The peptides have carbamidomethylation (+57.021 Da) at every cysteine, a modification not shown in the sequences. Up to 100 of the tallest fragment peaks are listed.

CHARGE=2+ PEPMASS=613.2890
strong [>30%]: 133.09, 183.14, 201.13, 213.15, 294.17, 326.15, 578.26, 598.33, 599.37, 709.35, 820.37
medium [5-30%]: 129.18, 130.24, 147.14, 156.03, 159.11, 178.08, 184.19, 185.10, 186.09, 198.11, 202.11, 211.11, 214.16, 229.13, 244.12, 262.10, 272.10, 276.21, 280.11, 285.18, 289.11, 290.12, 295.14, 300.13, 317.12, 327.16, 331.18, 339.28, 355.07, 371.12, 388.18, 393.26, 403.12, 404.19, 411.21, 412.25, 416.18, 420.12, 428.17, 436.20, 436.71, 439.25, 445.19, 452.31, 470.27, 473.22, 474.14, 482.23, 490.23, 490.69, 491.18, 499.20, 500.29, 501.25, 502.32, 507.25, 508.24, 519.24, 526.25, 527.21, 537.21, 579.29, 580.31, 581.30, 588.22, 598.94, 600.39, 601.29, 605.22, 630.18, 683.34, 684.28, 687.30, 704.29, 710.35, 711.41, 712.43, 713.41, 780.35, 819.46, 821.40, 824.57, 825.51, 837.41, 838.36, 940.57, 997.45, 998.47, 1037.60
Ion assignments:
* 147.14 = y1 +K
* 294.17 = y2 +F
* 393.26 = y3 +V
* 507.25 = y4 +N
* 578.26 = y5 +A
* 709.35 = y6 +M
* 837.41 = y7 +Q
* 997.45 = y8 +C
* 229.13 = b2 +EV
* 276.21 = y2-H2O
* 490.23 = y4-NH3
* 820.37 = y7-NH3
* 211.11 = b2-H2O
* 371.12 = b3-H2O
* 499.20 = b4-H2O
* 630.18 = b5-H2O
* 201.13 = a2
* 508.24 = y4 M+1
* 579.29 = y5 M+1
* 710.35 = y6 M+1
* 821.40 = y7-NH3 M+1
* 838.36 = y7 M+1
* 998.47 = y8 M+1
Best hit: EVCQMANVFK - 99%
Mods: only the fixed ones
Calculated monoisotopic mass: 1224.5631 Da
Intensity explained: 32%
Source protein: Acetyl-coenzyme A synthetase (acsA, Q112I3)
Stretches of unproven order: E1-V2

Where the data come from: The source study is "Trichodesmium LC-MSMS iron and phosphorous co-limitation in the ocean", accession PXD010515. This one is from Trichodesmium erythraeum IMS101. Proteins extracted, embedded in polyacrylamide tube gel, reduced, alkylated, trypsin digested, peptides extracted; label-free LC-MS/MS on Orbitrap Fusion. The sample: strain: IMS101. Protein digestion was performed with trypsin. Recorded on Orbitrap Fusion. Fragment tolerance: 0.5 m/z.